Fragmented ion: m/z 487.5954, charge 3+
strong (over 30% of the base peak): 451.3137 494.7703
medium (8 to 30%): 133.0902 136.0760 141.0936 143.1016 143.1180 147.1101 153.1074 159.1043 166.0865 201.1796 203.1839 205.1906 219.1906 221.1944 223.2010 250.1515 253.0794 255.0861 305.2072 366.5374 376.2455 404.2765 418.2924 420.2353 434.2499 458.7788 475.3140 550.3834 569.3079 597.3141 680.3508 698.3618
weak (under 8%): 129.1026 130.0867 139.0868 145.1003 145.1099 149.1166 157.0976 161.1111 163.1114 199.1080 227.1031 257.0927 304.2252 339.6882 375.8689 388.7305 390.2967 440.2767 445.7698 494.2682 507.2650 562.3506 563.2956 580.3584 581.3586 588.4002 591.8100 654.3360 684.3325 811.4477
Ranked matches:
- (+304.21)-DSLRPDHGLF: 99%
PTMs: an iTRAQ 8-plex tag on the N-terminus
Calculated mass: 1459.7726 Da
Precursor mass error: -5.6 ppm
Backbone bonds with an ion: 7 of 9
Measured neutral mass: 1459.764 Da
Specificity: one end was not made by the enzyme
Matched peaks: 166.09 y1, 388.73 b4^2, 420.24 b1, 494.77 b6^2, 507.27 b2, 563.30 b7^2, 591.81 b8^2

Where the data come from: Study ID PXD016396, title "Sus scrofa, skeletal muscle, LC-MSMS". Sample source (organism): Sus scrofa domesticus. Experimental condition: run type: fraction series; strain: Duroc x Landrace x Large White crossbred; material: longissimus dorsi skeletal muscle; multiplexed diets: control (1.31% lysine), lysine deficiency (0.83% lysine), lysine rescue, pooled reference; fraction: 14. The peptides come from proteins digested with trypsin. Mass spectrometer: Orbitrap Fusion. Fragmentation method: HCD.